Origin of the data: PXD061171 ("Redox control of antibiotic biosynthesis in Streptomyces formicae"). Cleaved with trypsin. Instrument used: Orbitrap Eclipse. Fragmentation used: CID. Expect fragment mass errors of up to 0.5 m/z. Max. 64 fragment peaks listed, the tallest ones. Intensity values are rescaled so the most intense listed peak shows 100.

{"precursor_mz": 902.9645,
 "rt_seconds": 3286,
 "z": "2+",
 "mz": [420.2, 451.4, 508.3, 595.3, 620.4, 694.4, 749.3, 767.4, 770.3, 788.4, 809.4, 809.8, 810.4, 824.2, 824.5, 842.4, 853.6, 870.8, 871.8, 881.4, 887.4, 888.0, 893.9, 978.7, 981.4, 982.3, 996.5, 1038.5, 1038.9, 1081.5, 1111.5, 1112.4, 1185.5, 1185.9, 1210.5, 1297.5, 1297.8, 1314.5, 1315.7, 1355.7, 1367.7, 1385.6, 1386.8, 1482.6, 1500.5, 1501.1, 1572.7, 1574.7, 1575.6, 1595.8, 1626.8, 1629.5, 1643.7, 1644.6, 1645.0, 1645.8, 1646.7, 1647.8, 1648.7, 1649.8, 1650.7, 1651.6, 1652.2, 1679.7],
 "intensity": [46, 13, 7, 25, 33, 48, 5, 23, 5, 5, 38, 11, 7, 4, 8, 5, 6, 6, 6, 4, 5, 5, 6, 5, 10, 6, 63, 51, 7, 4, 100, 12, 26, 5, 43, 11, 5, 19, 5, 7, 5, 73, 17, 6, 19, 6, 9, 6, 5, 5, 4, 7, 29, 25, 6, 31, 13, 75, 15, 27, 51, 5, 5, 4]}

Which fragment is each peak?
451.4: y1, 508.3: y2, 595.3: y3, 694.4: y4, 809.4: y5, 981.4: y7, 1038.5: y8, 1185.5: y9, 1314.5: y10, 1385.6: y11, 420.2: b1, 620.4: b3, 767.4: b4, 881.4: b6, 996.5: b7, 1111.5: b8, 1210.5: b9, 1297.5: b10, 1367.7: y11-H2O, 749.3: b4-H2O, 893.9: prec-H2O++, 982.3: y7 iso1, 1112.4: b8 iso1, 1315.7: y10 iso1, 1386.8: y11 iso1

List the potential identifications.
(+304.21)-DAEFGGDDVSGK(+304.21) [0.99]

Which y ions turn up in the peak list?
y1, y2, y3, y4, y5, y7, y8, y9, y10 and y11.